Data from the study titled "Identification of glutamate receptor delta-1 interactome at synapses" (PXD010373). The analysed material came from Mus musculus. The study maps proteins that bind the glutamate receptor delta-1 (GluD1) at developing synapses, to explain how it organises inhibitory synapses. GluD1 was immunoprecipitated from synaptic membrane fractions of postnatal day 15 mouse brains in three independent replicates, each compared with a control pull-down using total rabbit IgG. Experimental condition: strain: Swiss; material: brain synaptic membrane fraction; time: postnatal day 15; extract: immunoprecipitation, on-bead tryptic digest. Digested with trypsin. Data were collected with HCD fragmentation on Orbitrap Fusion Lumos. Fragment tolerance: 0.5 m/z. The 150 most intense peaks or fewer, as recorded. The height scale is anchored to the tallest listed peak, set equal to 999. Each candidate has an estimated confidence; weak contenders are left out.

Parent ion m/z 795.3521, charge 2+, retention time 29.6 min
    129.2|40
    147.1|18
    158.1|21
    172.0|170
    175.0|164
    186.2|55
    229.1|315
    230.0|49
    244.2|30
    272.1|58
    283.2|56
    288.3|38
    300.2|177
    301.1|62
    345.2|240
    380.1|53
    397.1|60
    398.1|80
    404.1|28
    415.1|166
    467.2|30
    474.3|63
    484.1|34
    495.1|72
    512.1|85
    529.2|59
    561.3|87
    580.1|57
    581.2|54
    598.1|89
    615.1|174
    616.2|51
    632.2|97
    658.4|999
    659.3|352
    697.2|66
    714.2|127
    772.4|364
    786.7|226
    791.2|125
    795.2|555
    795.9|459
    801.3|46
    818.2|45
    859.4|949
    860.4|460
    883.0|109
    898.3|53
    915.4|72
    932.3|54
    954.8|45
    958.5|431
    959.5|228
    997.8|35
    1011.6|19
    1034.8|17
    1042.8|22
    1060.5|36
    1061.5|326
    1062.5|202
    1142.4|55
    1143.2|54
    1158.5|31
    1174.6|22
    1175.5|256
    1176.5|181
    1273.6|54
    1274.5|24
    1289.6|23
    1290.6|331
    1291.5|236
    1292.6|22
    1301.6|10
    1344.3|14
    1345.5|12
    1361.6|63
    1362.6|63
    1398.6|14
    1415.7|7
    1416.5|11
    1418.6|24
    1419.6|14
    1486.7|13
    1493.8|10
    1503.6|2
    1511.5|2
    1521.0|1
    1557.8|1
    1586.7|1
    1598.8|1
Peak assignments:
y1-NH3 158.1
b2 172.0
y1 175.0
b3 229.1
a4 272.1
b4-NH3 283.2
y2 288.3
b4 300.2
y3 345.2
b5-H2O 397.1
b5-NH3 398.1
b5 415.1
y4 474.3
b6-NH3 512.1
b6 529.2
y5 561.3
b7-NH3 615.1
b7-NH3 isotope 616.2
b7 632.2
y6 658.4
y6 isotope 659.3
b8-NH3 714.2
y7 772.4
precursor-H2O++ 786.7
b9-NH3 801.3
b9 818.2
y8 859.4
y8 isotope 860.4
b10-NH3 915.4
b10 932.3
y9 958.5
y9 isotope 959.5
y10 1061.5
y10 isotope 1062.5
y11-NH3 1158.5
y11 1175.5
y11 isotope 1176.5
y12-NH3 1273.6
y12 1290.6
y12 isotope 1291.5
y13 1361.6
y13 isotope 1362.6
b15-NH3 1398.6
y14 1418.6
y14 isotope 1419.6
Leading candidate: NGGADNCVSNPSEGIR (0.99)
PTMs: none
Chemical formula: C61H100N22O26S
Theoretical neutral mass: 1588.6900 Da
Precursor error: -0.2 ppm
Bond coverage: 14 of 15
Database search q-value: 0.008
From protein: Glutamate receptor ionotropic, delta-1 (Grid1, Q61627)
Protein positions: 715-730
Order not shown by the fragments: N1-G2